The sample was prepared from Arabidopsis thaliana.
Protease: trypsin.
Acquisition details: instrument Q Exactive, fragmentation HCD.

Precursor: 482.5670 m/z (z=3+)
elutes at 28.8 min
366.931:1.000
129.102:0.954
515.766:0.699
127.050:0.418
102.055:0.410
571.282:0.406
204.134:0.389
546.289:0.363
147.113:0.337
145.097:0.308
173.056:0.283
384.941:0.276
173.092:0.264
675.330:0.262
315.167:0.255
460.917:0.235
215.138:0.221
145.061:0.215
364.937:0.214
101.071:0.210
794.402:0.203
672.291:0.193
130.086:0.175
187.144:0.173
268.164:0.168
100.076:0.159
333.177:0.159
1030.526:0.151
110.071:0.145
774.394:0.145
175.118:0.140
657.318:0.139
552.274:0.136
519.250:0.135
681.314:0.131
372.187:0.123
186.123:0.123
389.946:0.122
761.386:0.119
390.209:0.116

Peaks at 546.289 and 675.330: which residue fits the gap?
That is a gap of 129.041, so it matches glutamate (E) (residue mass 129.043).

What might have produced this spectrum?
GDENKQVENVEGK
Probability: 0.99

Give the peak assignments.
147.11  y1 +K
204.13  y2 +G
333.18  y3 +E
546.29  y5 +NV
675.33  y6 +E
774.39  y7 +V
173.06  b2 +GD
672.29  b6
129.10  y1-18
130.09  y1-17
186.12  y2-18
315.17  y3-18
657.32  y6-18
145.06  a2
372.19  int ENK
101.07  imm Q
102.06  imm E

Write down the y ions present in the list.
y1, y2, y3, y5, y6 and y7.

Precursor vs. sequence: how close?
With a calculated m/z of 482.5671, the error comes to -0.2 ppm.